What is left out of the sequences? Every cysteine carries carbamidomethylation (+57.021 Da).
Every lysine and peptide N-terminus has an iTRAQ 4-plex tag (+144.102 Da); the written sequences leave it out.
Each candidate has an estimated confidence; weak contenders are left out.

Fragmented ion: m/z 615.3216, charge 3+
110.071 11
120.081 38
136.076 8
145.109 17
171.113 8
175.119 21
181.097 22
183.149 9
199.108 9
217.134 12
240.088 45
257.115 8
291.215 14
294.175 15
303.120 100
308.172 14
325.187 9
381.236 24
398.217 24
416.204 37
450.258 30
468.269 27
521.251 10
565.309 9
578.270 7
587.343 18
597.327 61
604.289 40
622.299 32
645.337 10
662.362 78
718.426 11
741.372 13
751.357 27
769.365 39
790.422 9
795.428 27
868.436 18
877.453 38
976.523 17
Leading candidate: MSTGTFVVSQPLNYR
Confidence in the match: 99%
Close rivals: -
Monoisotopic mass: 1842.9420 Da | Precursor mass error: +0.5 ppm | Cleavages seen: 9 of 14 | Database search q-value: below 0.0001 | From protein: 4-trimethylaminobutyraldehyde dehydrogenase (Aldh9a1, Q9JLJ2) | Location: 1-15 | Residues the ladder does not order: M1-G4, L12-Y14
Fragment annotation: y1 at 175.119, y4 at 565.309, y5 at 662.362, y6 at 790.422, y7 at 877.453, y8 at 976.523, b4 at 521.251, b5 at 622.299, b6 at 769.365, b7 at 868.436, y5-NH3 at 645.337, b5-H2O at 604.289, b6-H2O at 751.357, a6 at 741.372, int PLN at 325.187, immonium F at 120.081, immonium Y at 136.076, whole tag at 145.109

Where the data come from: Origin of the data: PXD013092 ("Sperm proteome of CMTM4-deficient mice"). organism=Mus musculus. Experimental condition: material: sperm; itraq mix: Cmtm4 knockout and wild type. Proteolysis was carried out with trypsin. Measured on Q Exactive.